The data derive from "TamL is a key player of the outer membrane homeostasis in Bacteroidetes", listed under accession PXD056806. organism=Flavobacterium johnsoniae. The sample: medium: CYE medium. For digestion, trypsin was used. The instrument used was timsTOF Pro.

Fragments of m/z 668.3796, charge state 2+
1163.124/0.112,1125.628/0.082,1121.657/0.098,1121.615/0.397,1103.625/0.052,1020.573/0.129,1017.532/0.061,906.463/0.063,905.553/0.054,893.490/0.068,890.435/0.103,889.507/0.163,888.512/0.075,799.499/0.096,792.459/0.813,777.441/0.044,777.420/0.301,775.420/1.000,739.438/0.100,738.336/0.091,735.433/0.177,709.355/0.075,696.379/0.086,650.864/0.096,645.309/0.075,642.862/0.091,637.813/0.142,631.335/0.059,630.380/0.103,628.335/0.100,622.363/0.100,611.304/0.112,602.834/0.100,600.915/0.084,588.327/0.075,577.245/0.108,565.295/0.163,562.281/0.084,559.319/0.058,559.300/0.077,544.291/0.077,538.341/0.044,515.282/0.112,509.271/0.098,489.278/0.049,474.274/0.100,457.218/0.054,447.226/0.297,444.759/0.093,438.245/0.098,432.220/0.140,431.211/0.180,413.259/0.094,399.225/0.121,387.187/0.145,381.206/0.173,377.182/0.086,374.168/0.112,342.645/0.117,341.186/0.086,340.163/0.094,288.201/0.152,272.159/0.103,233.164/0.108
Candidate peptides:
  LTTDLGIIQFSK	confident
Elemental formula: C61H102N14O19; Calculated monoisotopic mass: 1334.7446 Da; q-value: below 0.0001; Precursor neutral mass: 1334.745 Da; Stretches of unproven order: L1-T2, F10-K12
Explained peaks:
y3	381.21
y4	509.27
y5	622.36
y6	735.43
y7	792.46
y8	905.55
y9	1020.57
y10	1121.62
b4	431.21
b5	544.29
y7-NH3	775.42
y8-NH3	888.51
y8-NH3^2	444.76
y10-H2O	1103.63
y11-H2O^2	602.83
internal TDLG	387.19
internal DLGI	399.23